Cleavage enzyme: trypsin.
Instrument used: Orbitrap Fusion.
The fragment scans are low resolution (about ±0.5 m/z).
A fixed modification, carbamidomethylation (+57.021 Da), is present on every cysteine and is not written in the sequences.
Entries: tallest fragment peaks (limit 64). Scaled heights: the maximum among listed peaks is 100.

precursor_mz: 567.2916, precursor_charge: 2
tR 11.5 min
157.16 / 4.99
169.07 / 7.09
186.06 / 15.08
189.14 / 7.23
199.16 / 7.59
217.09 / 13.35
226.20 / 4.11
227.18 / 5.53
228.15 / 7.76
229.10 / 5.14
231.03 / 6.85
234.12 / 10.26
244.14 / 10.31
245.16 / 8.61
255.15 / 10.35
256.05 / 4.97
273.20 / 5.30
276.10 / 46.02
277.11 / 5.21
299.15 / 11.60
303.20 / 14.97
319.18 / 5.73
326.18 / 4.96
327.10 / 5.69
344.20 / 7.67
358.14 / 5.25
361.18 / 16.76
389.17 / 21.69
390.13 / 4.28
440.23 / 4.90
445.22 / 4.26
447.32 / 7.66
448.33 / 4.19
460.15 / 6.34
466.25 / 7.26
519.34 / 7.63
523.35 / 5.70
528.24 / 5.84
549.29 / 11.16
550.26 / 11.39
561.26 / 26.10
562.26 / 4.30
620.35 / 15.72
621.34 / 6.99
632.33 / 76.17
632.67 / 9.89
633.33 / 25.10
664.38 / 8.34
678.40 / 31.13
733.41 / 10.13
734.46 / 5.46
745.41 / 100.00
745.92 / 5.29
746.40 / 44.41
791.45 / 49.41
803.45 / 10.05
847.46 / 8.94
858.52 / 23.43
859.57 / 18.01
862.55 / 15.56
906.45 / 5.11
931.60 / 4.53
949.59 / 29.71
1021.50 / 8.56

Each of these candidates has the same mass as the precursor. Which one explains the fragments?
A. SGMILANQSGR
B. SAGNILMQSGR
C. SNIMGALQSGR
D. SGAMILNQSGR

A, i.e. SGMILANQSGR. How many b and y ions does each candidate match? 9 for A, 4 for B, 4 for C and 5 for D.

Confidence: almost certain, 99%
Fragment annotation: 745.41 y7, 632.33 y6, 276.10 b3, 561.26 y5, 858.52 y8, 389.17 b4, 361.18 a4, 447.32 y4, 319.18 y3, 157.16 y1-H2O, 562.26 y5 13C, 390.13 b4 13C